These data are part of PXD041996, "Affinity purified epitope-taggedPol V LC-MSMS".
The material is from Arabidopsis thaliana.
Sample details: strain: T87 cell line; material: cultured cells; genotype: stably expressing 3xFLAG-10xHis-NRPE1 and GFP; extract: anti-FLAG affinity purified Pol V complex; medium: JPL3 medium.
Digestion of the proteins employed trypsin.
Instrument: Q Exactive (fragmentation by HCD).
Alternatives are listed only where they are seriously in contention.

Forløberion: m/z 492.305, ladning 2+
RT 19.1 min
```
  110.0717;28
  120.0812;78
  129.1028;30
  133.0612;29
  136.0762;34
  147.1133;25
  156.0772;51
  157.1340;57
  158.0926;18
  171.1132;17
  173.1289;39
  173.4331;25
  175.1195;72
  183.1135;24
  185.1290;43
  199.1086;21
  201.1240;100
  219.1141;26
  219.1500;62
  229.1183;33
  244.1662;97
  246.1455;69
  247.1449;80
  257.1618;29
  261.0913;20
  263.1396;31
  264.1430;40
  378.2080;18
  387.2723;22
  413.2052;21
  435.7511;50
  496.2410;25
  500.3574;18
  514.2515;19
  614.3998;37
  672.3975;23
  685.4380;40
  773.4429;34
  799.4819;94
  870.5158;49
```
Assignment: LANANLVLR, probability 99%
PTMs: none | Chemical formula: C43H78N14O12 | Intensity explained: 28% | Backbone bonds with an ion: 7 of 8 | Precursor neutral mass: 982.595 Da
Labelled peaks: 175.1195 is y1 +R; 387.2723 is y3 +VL; 500.3574 is y4 +L; 614.3998 is y5 +N; 685.4380 is y6 +A; 799.4819 is y7 +N; 870.5158 is y8 +A; 185.1290 is b2 +LA; 158.0926 is y1-NH3; 157.1340 is a2